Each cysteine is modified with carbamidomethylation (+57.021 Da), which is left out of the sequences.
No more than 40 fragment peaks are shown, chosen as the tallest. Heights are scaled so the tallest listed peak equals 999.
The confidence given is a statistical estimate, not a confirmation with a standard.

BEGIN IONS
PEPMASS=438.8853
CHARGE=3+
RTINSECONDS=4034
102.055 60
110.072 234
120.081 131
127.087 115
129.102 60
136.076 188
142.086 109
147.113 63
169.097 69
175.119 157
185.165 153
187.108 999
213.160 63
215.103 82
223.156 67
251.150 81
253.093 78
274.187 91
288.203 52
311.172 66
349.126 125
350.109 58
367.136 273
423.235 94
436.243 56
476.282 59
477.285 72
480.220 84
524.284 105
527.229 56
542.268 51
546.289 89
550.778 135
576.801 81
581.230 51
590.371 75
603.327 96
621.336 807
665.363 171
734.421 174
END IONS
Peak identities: 110.072 is imm H, 120.081 is imm F, 175.119 is y1, 187.108 is a2, 215.103 is b2, 223.156 is internal-HL-CO, 251.150 is internal-HL, 253.093 is internal-DH, 311.172 is y5^2, 367.136 is internal-NDH, 423.235 is y3, 436.243 is y7^2, 480.220 is internal-NDHL, 524.284 is y4, 542.268 is y9-NH3^2, 550.778 is y9^2, 581.230 is b5, 603.327 is y5-H2O, 621.336 is y5, 734.421 is y6
Shortlist:
- DVNDHLPTFTR, probability 99%
Mods: none | Molecular formula: C57H87N17O19 | Monoisotopic mass: 1313.6364 Da | Explained intensity: 68% | Bond coverage: 7 of 10 | From protein: Desmocollin-2 (DSC2, Q02487)

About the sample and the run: In terms of species, the sample is from Homo sapiens. Sample details: material: saliva; clinical group: healthy; fraction: 4. The technique used to fragment the peptides was HCD.